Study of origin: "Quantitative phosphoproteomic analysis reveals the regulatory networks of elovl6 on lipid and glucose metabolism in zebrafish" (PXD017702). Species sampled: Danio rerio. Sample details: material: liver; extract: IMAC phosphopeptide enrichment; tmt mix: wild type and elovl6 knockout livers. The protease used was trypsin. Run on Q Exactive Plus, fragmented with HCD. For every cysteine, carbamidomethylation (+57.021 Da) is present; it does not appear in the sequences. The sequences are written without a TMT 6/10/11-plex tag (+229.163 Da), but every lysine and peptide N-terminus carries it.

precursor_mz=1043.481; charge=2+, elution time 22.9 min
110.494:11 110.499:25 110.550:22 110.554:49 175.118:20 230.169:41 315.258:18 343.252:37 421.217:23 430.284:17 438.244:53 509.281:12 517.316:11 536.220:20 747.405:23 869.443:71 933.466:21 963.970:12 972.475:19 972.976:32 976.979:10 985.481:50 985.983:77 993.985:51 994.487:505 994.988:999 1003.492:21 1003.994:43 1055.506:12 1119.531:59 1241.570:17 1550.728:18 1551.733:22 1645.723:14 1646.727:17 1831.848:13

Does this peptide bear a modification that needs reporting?
Yes: phosphorylation on S17.

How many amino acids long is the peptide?
A total of 18 residues.

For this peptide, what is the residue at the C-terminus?
Residue: arginine (R).

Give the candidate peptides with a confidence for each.
  LSSTEGEADGTTTAPPS(+79.97)R (99%)

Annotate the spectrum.
mz,ion
175.118,y1
230.169,intact tag
315.258,a1
343.252,b1
430.284,b2
438.244,y4-H3PO4
509.281,y5-H3PO4
517.316,b3
536.220,y4
747.405,b5
869.443,y9-H3PO4
933.466,b7
994.487,prec-H3PO4++
994.988,prec-H3PO4++ M+1
1055.506,y11-H3PO4
1119.531,b9
1241.570,y13-H3PO4
1550.728,b14
1551.733,b14 M+1
1645.723,y17-H3PO4
1646.727,y17-H3PO4 M+1

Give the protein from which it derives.
CAP-Gly domain-containing linker protein 1 isoform X1 (clip1a, A0AA54CQ70), residues 118 to 135.